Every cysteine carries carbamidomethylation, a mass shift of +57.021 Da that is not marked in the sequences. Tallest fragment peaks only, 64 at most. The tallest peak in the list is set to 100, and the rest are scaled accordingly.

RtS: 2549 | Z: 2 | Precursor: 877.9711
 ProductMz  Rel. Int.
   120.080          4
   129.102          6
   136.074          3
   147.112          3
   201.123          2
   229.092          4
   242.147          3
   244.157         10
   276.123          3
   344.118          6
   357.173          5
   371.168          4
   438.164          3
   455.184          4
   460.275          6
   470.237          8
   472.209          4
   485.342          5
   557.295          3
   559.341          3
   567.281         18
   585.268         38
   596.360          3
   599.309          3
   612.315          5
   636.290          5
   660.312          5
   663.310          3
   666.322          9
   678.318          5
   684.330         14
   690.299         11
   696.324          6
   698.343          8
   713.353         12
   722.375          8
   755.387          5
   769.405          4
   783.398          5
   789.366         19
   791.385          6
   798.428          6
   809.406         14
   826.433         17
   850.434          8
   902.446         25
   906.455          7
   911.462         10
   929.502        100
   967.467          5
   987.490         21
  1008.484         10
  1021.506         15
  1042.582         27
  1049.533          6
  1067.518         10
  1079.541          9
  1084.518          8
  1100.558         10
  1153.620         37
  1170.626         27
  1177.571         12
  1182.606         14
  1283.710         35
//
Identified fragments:
ion	m/z
y1	147.112
y4	460.275
y5	559.341
y8	929.502
y9	1042.582
y10	1170.626
y11	1283.710
b2	229.092
b3	344.118
b4	472.209
b6	713.353
b7	826.433
b13^2+	755.387
y1-H2O	129.102
y10-NH3	1153.620
b4-NH3	455.184
b5-H2O	567.281
b6-NH3	696.324
b7-NH3	809.406
b8-NH3	906.455
internal-IQ	242.147
internal-PSW	371.168
internal-PSWV	470.237
internal-PSWVDV	684.330
Hits:
* NNDKIQLPSWVDVVK (confidence 99%)
Monoisotopic mass: 1753.9363 Da
Backbone bonds with an ion: 10 of 14

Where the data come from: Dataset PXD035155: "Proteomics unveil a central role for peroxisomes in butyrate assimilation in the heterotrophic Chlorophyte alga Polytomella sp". Source organism: Polytomella sp. SAG 198.80. The study asks which metabolic pathways let the non-photosynthetic green alga Polytomella sp. assimilate butyrate, a volatile fatty acid found in dark fermentation effluents. Cells were grown on acetate or butyrate at 1 gC/L, sampled in exponential phase and compared by label-free quantitative proteomics, with three biological replicates per carbon source. Digestion: trypsin. Analysis was carried out on Q Exactive HF.